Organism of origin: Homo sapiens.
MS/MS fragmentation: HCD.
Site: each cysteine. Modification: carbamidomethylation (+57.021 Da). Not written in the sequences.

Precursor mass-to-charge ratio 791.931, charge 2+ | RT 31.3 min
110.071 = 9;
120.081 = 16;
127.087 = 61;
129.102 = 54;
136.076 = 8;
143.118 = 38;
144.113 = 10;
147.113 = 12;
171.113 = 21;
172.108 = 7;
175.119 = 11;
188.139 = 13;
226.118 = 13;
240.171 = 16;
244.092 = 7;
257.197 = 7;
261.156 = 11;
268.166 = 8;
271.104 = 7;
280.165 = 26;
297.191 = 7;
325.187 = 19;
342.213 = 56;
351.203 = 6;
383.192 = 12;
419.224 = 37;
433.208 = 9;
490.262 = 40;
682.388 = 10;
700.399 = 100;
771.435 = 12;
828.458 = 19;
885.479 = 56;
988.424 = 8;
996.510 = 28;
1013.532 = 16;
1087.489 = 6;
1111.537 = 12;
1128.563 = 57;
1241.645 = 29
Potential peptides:
- [Carbamyl]-GIKLDQGGAPLAGTNK	good
- GIK[Carbamyl]LDQGGAPLAGTNK	speculative
The fragments leave the site open.
Modifications: carbamylation on the N-terminus; Chemical formula: C67H115N21O23; Explained intensity: 66%; Bond coverage: 11 of 15; Protein: Fructose-bisphosphate aldolase B (ALDOB, P05062); Neutral mass: 1581.847 Da; Residues whose order the peaks leave open: G1-K3, P10-L11, G13-T14
Ion assignments, taking the likeliest candidate:
- 700.399: y7
- 1128.563: y12
- 342.213: b3
- 885.479: y10
- 129.102: y1-18
- 490.262: y5
- 419.224: y4
- 1241.645: y13
- 996.510: y11-17
- 325.187: b3-17
- 828.458: y9
- 1013.532: y11
- 226.118: int. GAP
- 147.113: y1
- 771.435: y8
- 1111.537: y12-17
- 261.156: y2
- 682.388: y7-18
- 244.092: int. DQ